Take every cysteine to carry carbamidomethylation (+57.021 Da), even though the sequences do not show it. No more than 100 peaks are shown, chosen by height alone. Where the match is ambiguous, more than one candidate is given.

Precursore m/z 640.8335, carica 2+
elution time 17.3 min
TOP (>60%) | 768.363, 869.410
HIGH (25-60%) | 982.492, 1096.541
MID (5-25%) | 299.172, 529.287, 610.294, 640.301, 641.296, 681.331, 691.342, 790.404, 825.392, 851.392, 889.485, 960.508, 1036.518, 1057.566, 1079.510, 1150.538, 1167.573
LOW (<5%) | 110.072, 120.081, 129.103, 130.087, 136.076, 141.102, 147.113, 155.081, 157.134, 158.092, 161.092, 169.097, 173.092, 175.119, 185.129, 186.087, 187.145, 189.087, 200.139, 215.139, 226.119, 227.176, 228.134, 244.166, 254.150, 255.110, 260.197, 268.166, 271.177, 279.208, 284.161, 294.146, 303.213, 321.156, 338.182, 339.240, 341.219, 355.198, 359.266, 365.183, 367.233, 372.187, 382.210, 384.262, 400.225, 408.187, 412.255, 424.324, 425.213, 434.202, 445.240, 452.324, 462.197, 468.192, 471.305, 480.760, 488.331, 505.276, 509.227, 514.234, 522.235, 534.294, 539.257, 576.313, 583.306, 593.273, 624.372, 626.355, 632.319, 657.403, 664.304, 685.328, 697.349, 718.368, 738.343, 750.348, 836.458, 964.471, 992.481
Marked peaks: 175.119 [y1], 338.182 [y2], 425.213 [y3], 539.257 [y4], 610.294 [y5], 681.331 [y6], 768.363 [y7], 869.410 [y8], 982.492 [y9], 1096.541 [y10], 1167.573 [y11], 185.129 [b2], 299.172 [b3], 412.255 [b4], 158.092 [y1-NH3], 321.156 [y2-NH3], 408.187 [y3-NH3], 522.235 [y4-NH3], 593.273 [y5-NH3], 664.304 [y6-NH3], 750.348 [y7-H2O], 851.392 [y8-H2O], 1079.510 [y10-NH3], 1150.538 [y11-NH3], 583.306 [b6-NH3], 157.134 [a2], 271.177 [a3], 384.262 [a4], 632.319 [precursor-NH3^2], 161.092 [internal-TS-CO], 186.087 [internal-AN], 187.145 [internal-LT-CO], 189.087 [internal-TS], 200.139 [internal-NL-CO], 215.139 [internal-LT], 228.134 [internal-NL], 136.076 [imm Y]
Putative IDs: {"IANLTSAANSYR": "99%"}
PTMs: none
Molecular formula: C54H89N17O19
Precursor mass error: +0.3 ppm
Intensity explained: 72%
Bond coverage: 11 of 11
Protein match: Uncharacterized protein (PPAR00522_LOCUS2276, A0A7S0ULA3)
Stretches of unproven order: none

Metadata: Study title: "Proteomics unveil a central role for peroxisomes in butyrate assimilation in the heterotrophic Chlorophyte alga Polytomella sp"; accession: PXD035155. The biological source of the sample is Polytomella sp. SAG 198.80. The enzyme used for digestion was trypsin. Acquisition instrument: Q Exactive HF.